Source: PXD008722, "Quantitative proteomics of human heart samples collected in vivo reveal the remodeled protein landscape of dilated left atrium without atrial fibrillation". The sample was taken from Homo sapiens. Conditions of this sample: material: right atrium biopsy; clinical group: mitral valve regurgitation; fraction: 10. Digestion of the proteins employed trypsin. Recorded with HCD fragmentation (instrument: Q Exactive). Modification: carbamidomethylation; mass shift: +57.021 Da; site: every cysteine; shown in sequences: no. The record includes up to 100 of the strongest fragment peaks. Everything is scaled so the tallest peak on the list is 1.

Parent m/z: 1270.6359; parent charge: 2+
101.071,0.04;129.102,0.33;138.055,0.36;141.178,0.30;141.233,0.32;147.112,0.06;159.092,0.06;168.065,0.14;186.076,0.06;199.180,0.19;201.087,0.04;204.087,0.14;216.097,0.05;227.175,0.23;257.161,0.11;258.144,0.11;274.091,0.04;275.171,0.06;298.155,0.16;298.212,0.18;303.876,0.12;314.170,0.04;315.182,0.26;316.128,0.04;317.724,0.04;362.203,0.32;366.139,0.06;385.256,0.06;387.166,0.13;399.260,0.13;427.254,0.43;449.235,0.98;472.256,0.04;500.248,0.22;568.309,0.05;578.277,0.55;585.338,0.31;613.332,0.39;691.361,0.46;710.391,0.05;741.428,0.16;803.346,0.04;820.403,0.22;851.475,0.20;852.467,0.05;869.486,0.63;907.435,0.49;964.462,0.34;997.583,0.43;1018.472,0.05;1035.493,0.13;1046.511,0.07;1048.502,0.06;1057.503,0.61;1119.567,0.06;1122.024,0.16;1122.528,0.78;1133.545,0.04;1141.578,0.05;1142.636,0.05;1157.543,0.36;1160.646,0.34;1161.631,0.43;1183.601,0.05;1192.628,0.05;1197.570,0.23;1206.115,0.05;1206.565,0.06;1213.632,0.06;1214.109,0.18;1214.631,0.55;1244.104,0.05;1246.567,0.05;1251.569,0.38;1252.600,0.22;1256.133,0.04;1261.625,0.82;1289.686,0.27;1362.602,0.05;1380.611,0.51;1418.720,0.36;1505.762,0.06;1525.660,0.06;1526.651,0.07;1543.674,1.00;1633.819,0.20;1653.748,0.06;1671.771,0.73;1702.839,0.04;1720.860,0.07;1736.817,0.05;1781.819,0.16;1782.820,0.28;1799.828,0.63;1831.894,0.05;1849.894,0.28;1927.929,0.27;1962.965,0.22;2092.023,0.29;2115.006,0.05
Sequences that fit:
  ILAEWKQKYEESQSELESSQK | 99%
Mods: none
Formula: C111H174N28O40
Matched intensity: 82%
Order not shown by the fragments: none
Identified fragments: Q immonium (101.071), y(1)-H2O (129.102), y(1) (147.112), W immonium (159.092), a(2) (199.180), AE internal (201.087), SQ internal (216.097), b(2) (227.175), y(2)-H2O (257.161), y(2)-NH3 (258.144), y(2) (275.171), b(3) (298.212), LAE internal (314.170), WK internal (315.182), EW internal (316.128), y(3) (362.203), KQK internal (385.256), AEW internal (387.166), a(4) (399.260), b(4) (427.254), y(4) (449.235), LAEW internal (500.248), y(5) (578.277), a(5) (585.338), b(5) (613.332), y(6) (691.361), b(6) (741.428), y(7) (820.403), b(7)-H2O (851.475), b(7)-NH3 (852.467), b(7) (869.486), y(8) (907.435), y(16)++ (964.462), b(8) (997.583), y(9)-NH3 (1018.472), y(9) (1035.493), b(17)++ (1046.511), y(17)-H2O++ (1048.502), y(17)++ (1057.503), y(18)++ (1122.024), y(10) (1122.528), b(19)++ (1133.545), b(9)-H2O (1142.636), y(19)++ (1157.543), b(9) (1160.646), b(20)++ (1197.570), y(11) (1251.569), precursor-H2O++ (1261.625), b(10) (1289.686), y(12)-H2O (1362.602), y(12) (1380.611), b(11) (1418.720), b(12) (1505.762), y(13)-H2O (1525.660), y(13)-NH3 (1526.651), y(13) (1543.674), b(13) (1633.819), y(14)-H2O (1653.748), y(14) (1671.771), b(14)-H2O (1702.839), b(14) (1720.860), y(15)-H2O (1781.819), y(15)-H2O M+1 (1782.820), y(15) (1799.828), b(15)-H2O (1831.894), b(15) (1849.894), y(16) (1927.929), b(16) (1962.965), b(17) (2092.023)